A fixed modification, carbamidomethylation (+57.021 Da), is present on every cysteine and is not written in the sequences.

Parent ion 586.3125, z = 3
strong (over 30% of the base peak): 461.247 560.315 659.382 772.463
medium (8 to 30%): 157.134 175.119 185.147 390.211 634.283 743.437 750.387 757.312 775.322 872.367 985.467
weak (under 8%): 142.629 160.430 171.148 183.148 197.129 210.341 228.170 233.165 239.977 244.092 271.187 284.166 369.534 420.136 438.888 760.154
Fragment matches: 175.119 [y1] | 390.211 [y3] | 461.247 [y4] | 560.315 [y5] | 659.382 [y6] | 772.463 [y7] | 775.322 [b7] | 872.367 [b8] | 985.467 [b9] | 757.312 [b7-H2O] | 157.134 [a2] | 244.092 [internal EN]
Peptide matches:
1. ALENEMSPILVVATNR - confident
PTMs: none
Calculated monoisotopic mass: 1755.9189 Da
Precursor error: -1.8 ppm
Share of listed intensity explained: 75%
Backbone bonds with an ion: 8 of 15
Observed mass: 1755.916 Da

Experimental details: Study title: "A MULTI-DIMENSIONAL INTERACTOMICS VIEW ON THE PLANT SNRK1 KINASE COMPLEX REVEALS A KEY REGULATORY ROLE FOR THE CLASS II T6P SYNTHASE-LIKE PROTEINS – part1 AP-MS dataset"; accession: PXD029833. The sample comes from Arabidopsis thaliana. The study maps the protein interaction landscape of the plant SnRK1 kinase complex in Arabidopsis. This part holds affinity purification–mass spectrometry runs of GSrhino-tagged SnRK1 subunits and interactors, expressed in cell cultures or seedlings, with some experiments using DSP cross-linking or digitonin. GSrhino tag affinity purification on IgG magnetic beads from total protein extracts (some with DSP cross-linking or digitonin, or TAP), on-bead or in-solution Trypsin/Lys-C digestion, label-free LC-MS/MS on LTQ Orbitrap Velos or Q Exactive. Digest: trypsin.